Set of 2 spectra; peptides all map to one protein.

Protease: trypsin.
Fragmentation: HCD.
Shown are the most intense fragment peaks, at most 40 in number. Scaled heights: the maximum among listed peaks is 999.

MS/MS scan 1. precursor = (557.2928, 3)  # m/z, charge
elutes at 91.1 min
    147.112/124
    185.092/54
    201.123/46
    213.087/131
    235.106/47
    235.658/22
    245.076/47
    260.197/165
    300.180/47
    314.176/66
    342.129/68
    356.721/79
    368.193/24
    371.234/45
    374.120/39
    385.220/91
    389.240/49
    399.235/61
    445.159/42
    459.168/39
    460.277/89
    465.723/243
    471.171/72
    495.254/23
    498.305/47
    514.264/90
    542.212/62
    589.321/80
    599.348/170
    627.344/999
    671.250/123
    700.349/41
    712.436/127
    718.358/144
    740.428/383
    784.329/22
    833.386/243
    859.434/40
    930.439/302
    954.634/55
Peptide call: IDRIEIPDEEAEIK
Certainty: confident, 99%
Also possible: nothing close
Matched peaks:
    147.112/124 "y1"
    185.092/54 "PD-CO internal"
    201.123/46 "a2"
    213.087/131 "PD internal"
    235.106/47 "?"
    235.658/22 "?"
    245.076/47 "DE internal"
    260.197/165 "y2"
    300.180/47 "?"
    314.176/66 "b5²⁺"
    342.129/68 "PDE internal"
    356.721/79 "?"
    368.193/24 "b3-NH3"
    371.234/45 "?"
    374.120/39 "DEE internal"
    385.220/91 "b3"
    389.240/49 "y3"
    399.235/61 "RIE internal"
    445.159/42 "DEEA internal"
    459.168/39 "EEAE internal"
    460.277/89 "y4"
    465.723/243 "y8²⁺"
    471.171/72 "PDEE internal"
    495.254/23 "?"
    498.305/47 "b4"
    514.264/90 "DRIE internal"
    542.212/62 "PDEEA internal"
    589.321/80 "y5"
    599.348/170 "a5"
    627.344/999 "b5"
    671.250/123 "PDEEAE internal"
    700.349/41 "y6-H2O"
    712.436/127 "a6"
    718.358/144 "y6"
    740.428/383 "b6"
    784.329/22 "?"
    833.386/243 "y7"
    859.434/40 "?"
    930.439/302 "y8"
    954.634/55 "?"

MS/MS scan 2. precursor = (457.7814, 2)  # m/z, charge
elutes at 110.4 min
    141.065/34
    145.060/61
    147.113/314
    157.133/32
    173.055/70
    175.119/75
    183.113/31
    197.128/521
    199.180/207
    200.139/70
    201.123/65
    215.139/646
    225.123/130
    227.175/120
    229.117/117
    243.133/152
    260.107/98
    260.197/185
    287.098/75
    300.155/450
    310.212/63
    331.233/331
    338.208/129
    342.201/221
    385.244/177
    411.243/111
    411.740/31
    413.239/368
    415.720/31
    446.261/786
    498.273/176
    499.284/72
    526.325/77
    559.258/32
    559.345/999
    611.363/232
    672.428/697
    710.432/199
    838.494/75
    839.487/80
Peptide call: ELLLDAIK
Certainty: confident, 99%
Also possible: nothing close
Matched peaks:
    141.065/34 "?"
    145.060/61 "?"
    147.113/314 "y1"
    157.133/32 "?"
    173.055/70 "?"
    175.119/75 "?"
    183.113/31 "?"
    197.128/521 "?"
    199.180/207 "LL-CO internal"
    200.139/70 "?"
    201.123/65 "LD-CO internal"
    215.139/646 "a2"
    225.123/130 "b2-H2O"
    227.175/120 "LL internal"
    229.117/117 "LD internal"
    243.133/152 "b2"
    260.107/98 "?"
    260.197/185 "y2"
    287.098/75 "?"
    300.155/450 "LDA internal"
    310.212/63 "?"
    331.233/331 "y3"
    338.208/129 "b3-H2O"
    342.201/221 "LLD internal"
    385.244/177 "?"
    411.243/111 "?"
    411.740/31 "?"
    413.239/368 "LLDA internal"
    415.720/31 "?"
    446.261/786 "y4"
    498.273/176 "?"
    499.284/72 "?"
    526.325/77 "?"
    559.258/32 "?"
    559.345/999 "y5"
    611.363/232 "?"
    672.428/697 "y6"
    710.432/199 "?"
    838.494/75 "?"
    839.487/80 "?"

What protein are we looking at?
Glycosyl transferase family 1 (B9G79_11685, A0A1Z3N9N1, Bdellovibrio bacteriovorus).

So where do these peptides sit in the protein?
IDRIEIPDEEAEIK (299-312), ELLLDAIK (485-492).

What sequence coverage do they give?
They account for 22 of the protein's 543 residues (4%).